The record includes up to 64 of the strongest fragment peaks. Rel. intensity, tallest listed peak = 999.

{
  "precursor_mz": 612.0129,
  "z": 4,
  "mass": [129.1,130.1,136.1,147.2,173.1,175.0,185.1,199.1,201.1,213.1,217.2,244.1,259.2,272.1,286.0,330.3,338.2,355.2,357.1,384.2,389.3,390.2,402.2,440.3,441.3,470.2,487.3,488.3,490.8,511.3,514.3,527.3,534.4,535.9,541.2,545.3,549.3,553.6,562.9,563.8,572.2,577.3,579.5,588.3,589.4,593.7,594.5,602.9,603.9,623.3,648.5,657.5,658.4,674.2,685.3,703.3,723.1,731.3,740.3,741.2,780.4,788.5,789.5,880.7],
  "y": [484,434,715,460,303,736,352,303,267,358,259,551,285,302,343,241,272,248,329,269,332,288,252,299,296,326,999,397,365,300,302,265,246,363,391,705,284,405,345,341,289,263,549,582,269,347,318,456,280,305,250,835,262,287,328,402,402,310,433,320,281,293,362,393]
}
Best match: ERDSGLEDGRES(ph)PSFDTPSQR
Confidence: moderate, 80%
Could also be: ERDSGLEDGRESPS(ph)FDTPSQR (very weak, 15%)
The peaks do not settle the modification site.
Protein: Sodium-driven chloride bicarbonate exchanger (Slc4a10, Q5DTL9) | Position in protein: 78-98 | Species: Mus musculus | Measured neutral mass: 2444.022 Da
Identified fragments under the best match:
  175.0 y1
  201.1 b3 2+
  384.2 b3-NH3
  390.2 y3
  487.3 y4
  488.3 y4 isotope
  527.3 b5-H2O
  545.3 b5
  588.3 y5
  589.4 y5 isotope
  623.3 b11 2+
  657.5 b12-H3PO4 2+
  703.3 y6

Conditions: Species sampled: Mus musculus. These spectra were measured on Orbitrap Fusion Lumos. Fragments were measured at unit resolution, so match them within 0.5 m/z.